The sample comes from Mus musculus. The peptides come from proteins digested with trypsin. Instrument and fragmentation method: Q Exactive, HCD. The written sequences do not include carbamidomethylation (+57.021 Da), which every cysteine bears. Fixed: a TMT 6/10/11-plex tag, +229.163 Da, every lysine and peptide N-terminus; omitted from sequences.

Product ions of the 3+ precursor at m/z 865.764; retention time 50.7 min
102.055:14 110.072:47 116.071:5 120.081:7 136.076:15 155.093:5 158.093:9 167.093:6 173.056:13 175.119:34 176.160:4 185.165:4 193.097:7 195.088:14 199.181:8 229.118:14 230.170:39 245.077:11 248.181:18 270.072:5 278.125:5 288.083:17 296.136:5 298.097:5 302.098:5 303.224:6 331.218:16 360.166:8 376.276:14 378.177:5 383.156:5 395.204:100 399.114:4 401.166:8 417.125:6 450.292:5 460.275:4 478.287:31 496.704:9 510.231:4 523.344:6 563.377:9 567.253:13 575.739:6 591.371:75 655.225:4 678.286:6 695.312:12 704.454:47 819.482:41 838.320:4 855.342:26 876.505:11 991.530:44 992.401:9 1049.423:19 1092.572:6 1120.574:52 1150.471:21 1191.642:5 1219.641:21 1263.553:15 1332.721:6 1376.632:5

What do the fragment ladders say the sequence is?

The precursor sits at m/z 865.764 with charge 3+, so the neutral mass is 2594.270 Da.

y ladder, read from the C-terminal end, beginning with water plus a proton (19.018):
y1 175.119: +156.101 = R
y3 395.204: +220.085 = a gap that could be G + Y
y4 510.231: +115.027 = D
y5 567.253: +57.022 = G
y6 695.312: +128.059 = Q
y7 855.342: +160.030 = C(+57.02)
y8 992.401: +137.059 = H
y9 1049.423: +57.022 = G
y10 1150.471: +101.048 = T
y11 1263.553: +113.082 = L/I
y12 1376.632: +113.079 = L/I
Last y -> MH+ (whole peptide): 1218.65 = a gap that this step does not resolve

b series, read from the N-terminus, beginning at a proton (1.007):
b1 331.218: +330.211 = T with the terminal +229.16
b2 478.287: +147.069 = F
b3 591.371: +113.084 = L/I
b4 704.454: +113.083 = L/I
b5 819.482: +115.028 = D
b6 876.505: +57.023 = G
b7 991.530: +115.025 = D
b8 1120.574: +129.044 = E
b9 1219.641: +99.067 = V
b10 1332.721: +113.080 = L/I

The steps fix TFLLDGDEVLLTGHCQGD[220.085 Da]R, where a mass stands for residues that they leave open. Each L may be isoleucine.

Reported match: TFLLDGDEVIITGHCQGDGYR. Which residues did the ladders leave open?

Gap 220.085 -> GY (220.085)
The peptide's calculated mass is 2594.264 Da.

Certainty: confident
Assignments: [(175.119, "y1"), (395.204, "y3"), (510.231, "y4"), (567.253, "y5"), (695.312, "y6"), (855.342, "y7"), (992.401, "y8"), (496.704, "y8^2"), (1049.423, "y9"), (1150.471, "y10"), (575.739, "y10^2"), (1263.553, "y11"), (1376.632, "y12"), (331.218, "b1"), (478.287, "b2"), (591.371, "b3"), (704.454, "b4"), (819.482, "b5"), (876.505, "b6"), (991.530, "b7"), (1120.574, "b8"), (1219.641, "b9"), (1332.721, "b10"), (158.093, "y1-NH3"), (378.177, "y3-NH3"), (678.286, "y6-NH3"), (838.320, "y7-NH3"), (460.275, "b2-H2O"), (303.224, "a1"), (450.292, "a2"), (563.377, "a3"), (1092.572, "a8"), (1191.642, "a9"), (167.093, "GH-CO internal"), (173.056, "DG internal"), (195.088, "GH internal"), (229.118, "LD internal"), (245.077, "DE internal"), (278.125, "TGH-H2O internal"), (288.083, "DGD internal"), (296.136, "TGH internal"), (298.097, "HC internal"), (302.098, "GDE internal"), (401.166, "LDGD internal"), (417.125, "DGDE internal"), (102.055, "immonium E"), (110.072, "immonium H"), (120.081, "immonium F"), (136.076, "immonium Y"), (230.170, "whole tag")]